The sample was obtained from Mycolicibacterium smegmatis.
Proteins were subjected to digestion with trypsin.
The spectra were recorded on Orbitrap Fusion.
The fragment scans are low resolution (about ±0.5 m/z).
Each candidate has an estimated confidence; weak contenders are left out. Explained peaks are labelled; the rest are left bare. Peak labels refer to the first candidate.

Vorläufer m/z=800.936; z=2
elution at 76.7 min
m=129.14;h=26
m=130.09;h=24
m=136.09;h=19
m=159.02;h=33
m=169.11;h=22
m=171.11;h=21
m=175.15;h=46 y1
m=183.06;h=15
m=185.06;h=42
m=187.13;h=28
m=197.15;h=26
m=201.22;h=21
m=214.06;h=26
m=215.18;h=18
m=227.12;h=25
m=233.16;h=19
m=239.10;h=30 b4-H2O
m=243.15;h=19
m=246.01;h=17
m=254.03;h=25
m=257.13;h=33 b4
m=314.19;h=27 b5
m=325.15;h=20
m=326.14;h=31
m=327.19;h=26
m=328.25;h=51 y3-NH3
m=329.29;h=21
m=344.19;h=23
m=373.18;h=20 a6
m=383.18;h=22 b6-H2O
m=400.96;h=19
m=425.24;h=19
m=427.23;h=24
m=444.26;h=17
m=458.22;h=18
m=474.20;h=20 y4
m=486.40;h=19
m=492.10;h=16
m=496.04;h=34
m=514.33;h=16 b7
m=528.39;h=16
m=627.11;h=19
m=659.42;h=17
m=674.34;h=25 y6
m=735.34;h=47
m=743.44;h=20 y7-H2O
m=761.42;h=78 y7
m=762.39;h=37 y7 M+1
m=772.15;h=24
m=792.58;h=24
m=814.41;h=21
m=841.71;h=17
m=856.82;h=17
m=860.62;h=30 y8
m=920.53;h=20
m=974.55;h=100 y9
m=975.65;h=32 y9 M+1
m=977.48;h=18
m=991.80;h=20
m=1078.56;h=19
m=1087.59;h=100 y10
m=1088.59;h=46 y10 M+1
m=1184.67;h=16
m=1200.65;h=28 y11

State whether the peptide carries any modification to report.
No reportable modification.

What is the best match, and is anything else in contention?
AAGGGSIINVSSIEGLR
Match probability: 99%

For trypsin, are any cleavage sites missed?
Zero missed sites.